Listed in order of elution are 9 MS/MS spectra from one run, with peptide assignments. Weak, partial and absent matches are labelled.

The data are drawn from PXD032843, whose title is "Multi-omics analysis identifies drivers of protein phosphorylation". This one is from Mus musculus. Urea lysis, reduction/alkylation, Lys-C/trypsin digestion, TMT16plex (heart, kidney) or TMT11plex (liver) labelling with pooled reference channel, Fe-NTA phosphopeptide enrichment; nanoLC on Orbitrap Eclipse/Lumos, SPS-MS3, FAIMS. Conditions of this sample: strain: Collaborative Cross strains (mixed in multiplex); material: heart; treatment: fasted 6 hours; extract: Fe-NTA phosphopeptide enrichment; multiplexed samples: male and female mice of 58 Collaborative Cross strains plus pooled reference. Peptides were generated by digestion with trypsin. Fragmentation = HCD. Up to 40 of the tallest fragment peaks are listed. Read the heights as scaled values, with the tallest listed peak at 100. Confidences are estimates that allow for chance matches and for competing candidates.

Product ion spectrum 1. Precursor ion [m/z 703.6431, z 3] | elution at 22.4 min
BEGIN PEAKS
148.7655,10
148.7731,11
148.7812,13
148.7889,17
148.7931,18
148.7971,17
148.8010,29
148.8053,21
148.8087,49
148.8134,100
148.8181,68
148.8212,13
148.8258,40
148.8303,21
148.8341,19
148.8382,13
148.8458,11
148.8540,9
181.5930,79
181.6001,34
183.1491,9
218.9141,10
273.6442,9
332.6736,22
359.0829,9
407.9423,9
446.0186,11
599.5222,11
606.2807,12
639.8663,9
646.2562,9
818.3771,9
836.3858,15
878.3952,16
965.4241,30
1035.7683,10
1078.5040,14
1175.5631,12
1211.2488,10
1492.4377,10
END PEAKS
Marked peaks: 606.2807 y6, 878.3952 y9 +GNT, 965.4241 y10 +S, 1078.5040 y11 +L, 1175.5631 y12 +P, 836.3858 b6-H3PO4
Best match: (tmtpro)-SASC(cam)GS(ph)PLSGNTGEGTSR
Probability: 50%
Runners-up: (tmtpro)-S(ph)ASC(cam)GSPLSGNTGEGTSR 25%; (tmtpro)-SAS(ph)C(cam)GSPLSGNTGEGTSR 15%
The fragments leave the site open.
Source protein: Ral guanine nucleotide dissociation stimulator-like 2 (Rgl2, Q61193)

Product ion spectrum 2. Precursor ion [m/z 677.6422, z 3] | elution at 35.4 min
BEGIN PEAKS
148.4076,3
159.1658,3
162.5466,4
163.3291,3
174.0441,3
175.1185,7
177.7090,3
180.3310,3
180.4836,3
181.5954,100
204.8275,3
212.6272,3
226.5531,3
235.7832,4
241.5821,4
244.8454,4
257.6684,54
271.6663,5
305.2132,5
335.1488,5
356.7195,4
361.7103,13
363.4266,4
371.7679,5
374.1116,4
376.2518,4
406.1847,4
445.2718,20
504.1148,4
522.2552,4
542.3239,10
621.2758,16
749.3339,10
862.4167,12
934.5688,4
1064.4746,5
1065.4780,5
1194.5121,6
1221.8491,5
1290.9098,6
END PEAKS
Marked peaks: 175.1185 y1 +R, 335.1488 y2 +C(cam), 406.1847 y3 +A, 621.2758 y5 +SQ, 749.3339 y6 +Q, 862.4167 y7 +L, 1064.4746 y9 +SD, 376.2518 b1 +(tmtpro)-A, 445.2718 b2-H3PO4, 542.3239 b3-H3PO4, 305.2132 tag ion, 1065.4780 y9 isotope
Best match: (tmtpro)-AS(ph)PPTESDLQSQAC(cam)R
Probability: 99%
Runners-up: none found
Source protein: RNA-binding protein 20 (Rbm20, Q3UQS8) | Order taken from the database: S2-E6, S7-D8, S11-Q12

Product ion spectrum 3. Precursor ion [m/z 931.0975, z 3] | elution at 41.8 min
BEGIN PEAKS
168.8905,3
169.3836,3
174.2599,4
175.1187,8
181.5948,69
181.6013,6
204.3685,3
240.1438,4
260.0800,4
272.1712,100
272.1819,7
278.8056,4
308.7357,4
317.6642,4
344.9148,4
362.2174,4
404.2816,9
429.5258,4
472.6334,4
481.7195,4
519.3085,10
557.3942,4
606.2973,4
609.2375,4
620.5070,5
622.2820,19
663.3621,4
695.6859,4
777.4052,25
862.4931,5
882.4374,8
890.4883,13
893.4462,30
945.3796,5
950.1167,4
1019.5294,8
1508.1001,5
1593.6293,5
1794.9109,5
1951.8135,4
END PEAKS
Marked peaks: 175.1187 y1 +R, 272.1712 y2 +P, 893.4462 y8, 404.2816 b1 +(tmtpro)-V, 519.3085 b2 +D, 663.3621 b4 +GS, 777.4052 b5 +N, 890.4883 b6 +L, 1019.5294 b7 +E, 862.4931 a6, 622.2820 int. PPNTPD
Best match: (tmtpro)-VDGSNLEGGSQQGPST(ph)PPNTPDPR
Probability: 60%
Runners-up: (tmtpro)-VDGSNLEGGSQQGPS(ph)TPPNTPDPR 20%; (tmtpro)-VDGSNLEGGS(ph)QQGPSTPPNTPDPR 10%
The fragments leave the site open.
Source protein: Myozenin-2 (Myoz2, Q9JJW5)

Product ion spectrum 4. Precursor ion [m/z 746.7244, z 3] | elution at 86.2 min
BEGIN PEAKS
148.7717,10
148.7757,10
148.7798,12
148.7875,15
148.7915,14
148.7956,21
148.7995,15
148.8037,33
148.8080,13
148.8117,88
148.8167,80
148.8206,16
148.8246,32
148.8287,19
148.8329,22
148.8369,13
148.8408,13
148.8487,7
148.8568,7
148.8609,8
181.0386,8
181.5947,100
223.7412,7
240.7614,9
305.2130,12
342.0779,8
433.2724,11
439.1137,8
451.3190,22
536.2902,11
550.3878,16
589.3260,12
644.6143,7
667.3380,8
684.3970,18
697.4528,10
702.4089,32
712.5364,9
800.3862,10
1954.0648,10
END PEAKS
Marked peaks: 451.3190 y1 +K(tmtpro), 550.3878 y2 +V, 697.4528 y3 +F, 433.2724 b1 +(tmtpro)-Q, 800.3862 b4 +S(ph)SL, 589.3260 b3-H3PO4, 702.4089 b4-H3PO4, 305.2130 tag ion
Best match: (tmtpro)-QS(ph)SLPGTGGVASDFVK(tmtpro)
Probability: 45%
Runners-up: (tmtpro)-QSS(ph)LPGTGGVASDFVK(tmtpro) 45%
The fragments leave the site open.
Source protein: Serine/threonine-protein kinase WNK2 (Wnk2, Q3UH66)

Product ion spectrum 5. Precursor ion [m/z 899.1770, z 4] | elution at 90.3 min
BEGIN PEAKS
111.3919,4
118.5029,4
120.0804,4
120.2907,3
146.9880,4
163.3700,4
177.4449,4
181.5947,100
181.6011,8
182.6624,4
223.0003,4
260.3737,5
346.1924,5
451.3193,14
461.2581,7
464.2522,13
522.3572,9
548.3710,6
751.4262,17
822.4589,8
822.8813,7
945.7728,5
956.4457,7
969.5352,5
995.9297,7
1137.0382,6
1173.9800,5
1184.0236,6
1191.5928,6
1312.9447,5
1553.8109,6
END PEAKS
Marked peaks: 451.3193 y1 +K(tmtpro), 522.3572 y2 +A, 751.4262 y5 +GGD, 822.4589 y6 +A, 969.5352 y7 +F, 822.8813 b12-NH3²⁺, 120.0804 immonium F
Best match: (tmtpro)-SNSFSDEREFSAPST(ph)PTGTLEFAGGDAK(tmtpro)
Probability: 15%
Runners-up: (tmtpro)-S(ph)NSFSDEREFSAPSTPTGTLEFAGGDAK(tmtpro) 10%; (tmtpro)-SNS(ph)FSDEREFSAPSTPTGTLEFAGGDAK(tmtpro) 10%; (tmtpro)-SNSFSDEREFS(ph)APSTPTGTLEFAGGDAK(tmtpro) 5%
The fragments leave the site open.

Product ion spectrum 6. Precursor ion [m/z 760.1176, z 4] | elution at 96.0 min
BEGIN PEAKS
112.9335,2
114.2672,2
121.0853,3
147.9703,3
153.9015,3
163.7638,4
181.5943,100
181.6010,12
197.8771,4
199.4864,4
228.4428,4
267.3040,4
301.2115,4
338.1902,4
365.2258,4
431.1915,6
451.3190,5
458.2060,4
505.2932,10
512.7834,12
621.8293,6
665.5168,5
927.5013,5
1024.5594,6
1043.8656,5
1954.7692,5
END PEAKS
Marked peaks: 451.3190 y1 +K(tmtpro), 927.5013 y5, 1024.5594 y6 +P, 512.7834 y6²⁺, 505.2932 b2 +(tmtpro)-AE
Best match: (tmtpro)-AEPT(ph)PSPQFPFADM(ox)PPPDTYK(tmtpro)
Probability: 30%
Runners-up: (tmtpro)-AEPTPS(ph)PQFPFADM(ox)PPPDTYK(tmtpro) 30%
The fragments leave the site open.

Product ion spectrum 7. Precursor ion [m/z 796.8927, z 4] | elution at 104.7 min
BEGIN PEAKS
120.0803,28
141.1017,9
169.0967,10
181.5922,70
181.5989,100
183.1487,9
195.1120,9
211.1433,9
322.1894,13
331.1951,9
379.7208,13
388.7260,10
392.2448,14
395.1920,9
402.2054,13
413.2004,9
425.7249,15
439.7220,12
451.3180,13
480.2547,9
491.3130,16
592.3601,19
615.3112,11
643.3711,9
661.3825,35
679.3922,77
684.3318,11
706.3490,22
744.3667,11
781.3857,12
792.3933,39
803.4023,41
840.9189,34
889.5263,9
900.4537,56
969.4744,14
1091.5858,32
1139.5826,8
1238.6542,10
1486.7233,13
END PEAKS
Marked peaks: 480.2547 y4, 706.3490 y6 +PE, 803.4023 y7 +P, 402.2054 y7²⁺, 900.4537 y8 +P, 392.2448 b1 +(tmtpro)-S, 491.3130 b2 +V, 592.3601 b3 +T, 679.3922 b4 +S, 889.5263 b6 +PI, 1091.5858 b8 +SD, 1238.6542 b9 +F, 969.4744 y9-H3PO4, 1139.5826 y11-H3PO4, 1486.7233 y14-H3PO4, 840.9189 y16-H3PO4²⁺, 661.3825 b4-H2O, 792.3933 precursor-H2O⁴⁺, 141.1017 int. PA-CO, 169.0967 int. PA, 183.1487 int. PI-CO, 195.1120 int. PP, 211.1433 int. PI, 395.1920 int. PPEA, 413.2004 int. PISD, 615.3112 int. PPYSAV, 120.0803 immonium F
Best match: (tmtpro)-SVTSPISDFPAPPPYSAVS(ph)PPPEAFSR
Probability: 99%
Runners-up: none found
Source protein: Synaptopodin-2 (Synpo2, Q91YE8) | Order taken from the database: P5-I6, S7-D8, P10-S19, P22-E23, A24-R27

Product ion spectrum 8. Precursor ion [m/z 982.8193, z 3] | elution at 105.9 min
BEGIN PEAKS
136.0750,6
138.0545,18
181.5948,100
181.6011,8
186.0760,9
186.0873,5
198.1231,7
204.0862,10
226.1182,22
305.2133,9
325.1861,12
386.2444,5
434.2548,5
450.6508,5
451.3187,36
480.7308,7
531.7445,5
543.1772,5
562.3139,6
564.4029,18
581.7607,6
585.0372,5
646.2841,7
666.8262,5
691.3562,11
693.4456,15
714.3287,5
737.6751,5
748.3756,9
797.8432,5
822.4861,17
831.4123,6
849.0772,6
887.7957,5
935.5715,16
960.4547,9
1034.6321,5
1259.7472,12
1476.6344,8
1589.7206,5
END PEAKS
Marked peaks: 451.3187 y1 +K(tmtpro), 564.4029 y2 +L, 693.4456 y3 +E, 822.4861 y4 +E, 935.5715 y5 +L, 1034.6321 y6 +V, 1259.7472 y8 +PQ, 434.2548 b1 +(tmtpro)-E, 562.3139 b2 +Q, 691.3562 b3 +E, 748.3756 b4 +G, 831.4123 b5-H3PO4, 960.4547 b6-H3PO4, 1476.6344 b11-H3PO4, 1589.7206 b12-H3PO4, 325.1861 int. PQV, 305.2133 tag ion
Best match: (tmtpro)-EQEGT(ph)ESDEGQLPQVLEELK(tmtpro)
Probability: 85%
Runners-up: (tmtpro)-EQEGTES(ph)DEGQLPQVLEELK(tmtpro) 10%
The fragments leave the site open.
Source protein: Obscurin (Obscn, A2AAJ9) | Order taken from the database: T5-L12, P13-Q14

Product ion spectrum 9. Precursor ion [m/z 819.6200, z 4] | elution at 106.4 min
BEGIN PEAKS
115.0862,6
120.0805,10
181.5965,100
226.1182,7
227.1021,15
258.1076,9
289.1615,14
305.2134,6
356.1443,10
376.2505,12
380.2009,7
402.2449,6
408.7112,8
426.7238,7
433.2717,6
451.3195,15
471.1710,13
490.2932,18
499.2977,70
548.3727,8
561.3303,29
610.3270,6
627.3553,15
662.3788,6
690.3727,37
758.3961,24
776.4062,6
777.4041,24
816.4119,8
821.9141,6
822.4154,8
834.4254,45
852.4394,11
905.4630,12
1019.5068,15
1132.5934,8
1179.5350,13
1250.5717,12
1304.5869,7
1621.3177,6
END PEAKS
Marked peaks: 289.1615 y3 +GGR, 402.2449 y4 +L, 499.2977 y5 +P, 627.3553 y6 +Q, 758.3961 y7 +M, 905.4630 y8 +F, 1019.5068 y9 +N, 1179.5350 y10 +C(cam), 1250.5717 y11 +A, 376.2505 b1 +(tmtpro)-A, 433.2717 b2 +G, 490.2932 b3 +G, 561.3303 b4 +A, 690.3727 b5 +E, 777.4041 b6 +S, 834.4254 b7 +G, 1304.5869 b11, 610.3270 y6-NH3, 816.4119 b7-H2O, 662.3788 a5, 226.1182 int. QP, 227.1021 int. PE, 258.1076 int. GAE, 356.1443 int. PEE, 471.1710 int. PEED, 120.0805 immonium F, 305.2134 tag ion
Best match: (tmtpro)-AGGAESGPEEDALS(ph)LGAEAC(cam)NFMQPLGGR
Probability: 99%
Runners-up: none found
Source protein: Synaptopodin 2-like protein (Synpo2l, Q8BWB1) | Order taken from the database: P8-D11, A12-E18, G27-R29